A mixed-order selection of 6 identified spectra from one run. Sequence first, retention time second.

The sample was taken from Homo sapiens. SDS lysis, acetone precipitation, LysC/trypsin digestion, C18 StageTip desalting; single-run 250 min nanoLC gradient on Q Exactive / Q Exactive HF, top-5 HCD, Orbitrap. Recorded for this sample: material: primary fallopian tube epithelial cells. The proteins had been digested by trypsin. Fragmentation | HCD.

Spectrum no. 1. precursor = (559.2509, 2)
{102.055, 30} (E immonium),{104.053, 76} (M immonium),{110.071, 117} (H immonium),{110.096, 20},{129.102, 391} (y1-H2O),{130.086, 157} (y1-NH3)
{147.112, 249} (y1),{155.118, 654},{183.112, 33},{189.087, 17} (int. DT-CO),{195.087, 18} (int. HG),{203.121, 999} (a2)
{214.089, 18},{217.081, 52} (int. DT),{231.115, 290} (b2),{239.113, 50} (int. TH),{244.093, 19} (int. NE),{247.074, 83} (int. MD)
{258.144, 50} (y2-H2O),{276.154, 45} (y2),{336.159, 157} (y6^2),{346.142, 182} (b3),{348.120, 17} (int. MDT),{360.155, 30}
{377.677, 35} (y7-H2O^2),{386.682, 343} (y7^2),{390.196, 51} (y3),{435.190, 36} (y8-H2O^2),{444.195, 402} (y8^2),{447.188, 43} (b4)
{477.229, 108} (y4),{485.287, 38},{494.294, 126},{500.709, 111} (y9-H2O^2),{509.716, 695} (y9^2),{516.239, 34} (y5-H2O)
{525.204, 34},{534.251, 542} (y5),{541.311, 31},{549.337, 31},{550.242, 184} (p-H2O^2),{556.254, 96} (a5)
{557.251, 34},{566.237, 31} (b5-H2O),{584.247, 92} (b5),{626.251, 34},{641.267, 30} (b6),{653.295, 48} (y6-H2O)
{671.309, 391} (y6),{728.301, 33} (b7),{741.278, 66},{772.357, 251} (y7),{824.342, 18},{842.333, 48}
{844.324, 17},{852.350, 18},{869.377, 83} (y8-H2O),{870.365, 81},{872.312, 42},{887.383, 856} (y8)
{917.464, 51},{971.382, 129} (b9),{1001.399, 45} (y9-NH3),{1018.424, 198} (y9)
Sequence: VMDTHGSNEK, probability 0.99
RT: 17.6 min

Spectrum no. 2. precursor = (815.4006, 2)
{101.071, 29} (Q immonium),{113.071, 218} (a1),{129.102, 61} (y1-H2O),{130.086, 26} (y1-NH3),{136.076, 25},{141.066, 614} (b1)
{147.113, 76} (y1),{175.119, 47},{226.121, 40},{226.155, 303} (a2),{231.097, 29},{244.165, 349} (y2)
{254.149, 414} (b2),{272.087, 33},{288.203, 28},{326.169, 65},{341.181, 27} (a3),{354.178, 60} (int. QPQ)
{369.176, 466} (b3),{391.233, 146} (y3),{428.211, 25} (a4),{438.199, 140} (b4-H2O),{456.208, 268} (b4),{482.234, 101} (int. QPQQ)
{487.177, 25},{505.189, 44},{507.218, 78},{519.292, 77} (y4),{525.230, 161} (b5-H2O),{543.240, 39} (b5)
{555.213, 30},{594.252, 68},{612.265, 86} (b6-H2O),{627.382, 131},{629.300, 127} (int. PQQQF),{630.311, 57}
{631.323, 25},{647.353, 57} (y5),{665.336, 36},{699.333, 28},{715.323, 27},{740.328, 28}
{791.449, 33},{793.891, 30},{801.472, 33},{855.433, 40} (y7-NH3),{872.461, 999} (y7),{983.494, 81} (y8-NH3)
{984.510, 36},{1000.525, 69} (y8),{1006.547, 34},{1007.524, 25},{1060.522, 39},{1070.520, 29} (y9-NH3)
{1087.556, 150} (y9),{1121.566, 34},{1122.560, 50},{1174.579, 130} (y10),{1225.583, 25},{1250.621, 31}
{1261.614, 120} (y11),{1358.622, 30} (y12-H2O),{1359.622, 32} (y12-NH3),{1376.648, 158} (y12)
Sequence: (+43.01)-PIDSSSQPQQQFPK, probability 0.99
RT: 153.0 min

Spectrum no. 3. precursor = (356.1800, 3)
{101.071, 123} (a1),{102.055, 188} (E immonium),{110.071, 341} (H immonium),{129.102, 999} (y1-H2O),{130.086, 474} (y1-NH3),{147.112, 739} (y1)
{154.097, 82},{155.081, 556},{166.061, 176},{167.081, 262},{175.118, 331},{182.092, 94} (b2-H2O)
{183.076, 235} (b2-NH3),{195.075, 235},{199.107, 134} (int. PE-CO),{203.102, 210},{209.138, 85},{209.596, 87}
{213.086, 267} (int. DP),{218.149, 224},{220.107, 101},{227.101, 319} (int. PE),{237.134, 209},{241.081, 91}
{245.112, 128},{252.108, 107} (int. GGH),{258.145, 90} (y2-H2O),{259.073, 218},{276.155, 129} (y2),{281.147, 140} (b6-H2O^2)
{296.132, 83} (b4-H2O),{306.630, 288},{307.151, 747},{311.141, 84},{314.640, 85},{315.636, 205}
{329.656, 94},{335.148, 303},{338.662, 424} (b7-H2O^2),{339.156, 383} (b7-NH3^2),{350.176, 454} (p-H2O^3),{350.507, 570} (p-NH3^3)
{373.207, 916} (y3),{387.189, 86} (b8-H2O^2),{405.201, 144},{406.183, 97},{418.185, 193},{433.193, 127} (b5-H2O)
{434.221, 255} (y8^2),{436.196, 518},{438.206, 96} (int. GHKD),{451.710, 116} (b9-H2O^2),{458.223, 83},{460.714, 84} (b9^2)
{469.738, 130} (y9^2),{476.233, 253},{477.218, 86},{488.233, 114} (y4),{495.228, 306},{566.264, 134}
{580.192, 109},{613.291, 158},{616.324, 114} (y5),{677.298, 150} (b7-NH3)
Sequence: QAGGHKDPEK, probability 0.99
RT: 13.3 min

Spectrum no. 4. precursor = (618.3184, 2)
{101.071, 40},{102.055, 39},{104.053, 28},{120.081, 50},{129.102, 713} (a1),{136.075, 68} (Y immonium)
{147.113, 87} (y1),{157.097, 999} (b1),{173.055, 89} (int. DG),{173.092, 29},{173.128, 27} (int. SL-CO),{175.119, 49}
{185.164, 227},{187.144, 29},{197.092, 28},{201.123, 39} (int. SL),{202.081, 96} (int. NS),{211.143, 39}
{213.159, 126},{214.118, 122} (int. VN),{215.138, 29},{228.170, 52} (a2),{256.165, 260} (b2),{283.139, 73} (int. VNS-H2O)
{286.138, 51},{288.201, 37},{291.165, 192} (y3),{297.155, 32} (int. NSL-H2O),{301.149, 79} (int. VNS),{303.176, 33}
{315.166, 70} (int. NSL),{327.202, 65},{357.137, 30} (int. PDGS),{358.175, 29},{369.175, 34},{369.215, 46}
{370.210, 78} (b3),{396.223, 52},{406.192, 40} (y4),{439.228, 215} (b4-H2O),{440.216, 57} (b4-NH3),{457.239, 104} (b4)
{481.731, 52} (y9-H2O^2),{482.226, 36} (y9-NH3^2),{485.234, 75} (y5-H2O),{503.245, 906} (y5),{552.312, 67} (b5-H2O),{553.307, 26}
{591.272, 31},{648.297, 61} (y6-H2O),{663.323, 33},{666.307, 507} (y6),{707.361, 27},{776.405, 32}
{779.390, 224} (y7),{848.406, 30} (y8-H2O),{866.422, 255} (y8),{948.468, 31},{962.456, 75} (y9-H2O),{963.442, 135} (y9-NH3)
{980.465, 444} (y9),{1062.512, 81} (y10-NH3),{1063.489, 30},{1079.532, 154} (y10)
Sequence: (+43.01)-LVNSLYPDGSK, probability 0.99
RT: 213.3 min

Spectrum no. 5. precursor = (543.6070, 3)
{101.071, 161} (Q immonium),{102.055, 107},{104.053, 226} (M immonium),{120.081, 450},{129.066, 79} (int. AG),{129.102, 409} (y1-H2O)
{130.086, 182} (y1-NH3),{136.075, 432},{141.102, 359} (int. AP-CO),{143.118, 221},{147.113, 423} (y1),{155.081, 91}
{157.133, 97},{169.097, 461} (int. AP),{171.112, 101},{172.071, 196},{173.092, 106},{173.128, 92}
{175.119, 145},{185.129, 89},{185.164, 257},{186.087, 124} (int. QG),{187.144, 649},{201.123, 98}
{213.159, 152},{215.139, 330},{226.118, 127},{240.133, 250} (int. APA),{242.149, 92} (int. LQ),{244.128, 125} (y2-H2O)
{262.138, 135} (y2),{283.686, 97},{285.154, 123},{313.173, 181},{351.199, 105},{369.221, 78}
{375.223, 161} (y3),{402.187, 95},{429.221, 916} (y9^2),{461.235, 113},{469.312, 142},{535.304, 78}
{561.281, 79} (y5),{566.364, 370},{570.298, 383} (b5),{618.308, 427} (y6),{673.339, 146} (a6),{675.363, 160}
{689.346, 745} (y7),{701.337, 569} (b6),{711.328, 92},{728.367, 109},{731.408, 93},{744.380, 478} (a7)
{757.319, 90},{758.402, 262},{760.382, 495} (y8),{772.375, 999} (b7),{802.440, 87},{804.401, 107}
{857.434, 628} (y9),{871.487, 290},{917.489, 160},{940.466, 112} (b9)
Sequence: DRLQGMAPAAGADLDK, probability 0.99
RT: 128.3 min

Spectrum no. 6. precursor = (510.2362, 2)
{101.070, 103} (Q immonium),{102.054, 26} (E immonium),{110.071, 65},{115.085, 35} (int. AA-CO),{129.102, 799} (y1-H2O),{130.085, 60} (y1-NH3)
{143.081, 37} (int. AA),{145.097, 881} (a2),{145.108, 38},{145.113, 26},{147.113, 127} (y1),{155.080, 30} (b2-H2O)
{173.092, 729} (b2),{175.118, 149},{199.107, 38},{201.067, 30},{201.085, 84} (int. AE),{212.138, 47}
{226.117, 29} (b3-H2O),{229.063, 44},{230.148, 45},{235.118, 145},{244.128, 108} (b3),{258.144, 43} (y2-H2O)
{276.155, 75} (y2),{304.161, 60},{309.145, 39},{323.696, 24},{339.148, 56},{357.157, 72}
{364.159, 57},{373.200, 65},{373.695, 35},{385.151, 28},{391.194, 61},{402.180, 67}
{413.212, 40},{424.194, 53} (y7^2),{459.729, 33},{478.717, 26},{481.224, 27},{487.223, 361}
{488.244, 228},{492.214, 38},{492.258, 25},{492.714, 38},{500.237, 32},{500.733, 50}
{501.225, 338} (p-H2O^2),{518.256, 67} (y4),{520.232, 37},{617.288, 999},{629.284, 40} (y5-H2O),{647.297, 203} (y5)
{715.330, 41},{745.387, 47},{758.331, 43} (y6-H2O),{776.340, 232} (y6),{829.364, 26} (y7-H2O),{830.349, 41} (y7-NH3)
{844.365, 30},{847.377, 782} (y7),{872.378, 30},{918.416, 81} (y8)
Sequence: TAAEENQEK, probability 0.99
RT: 15.7 min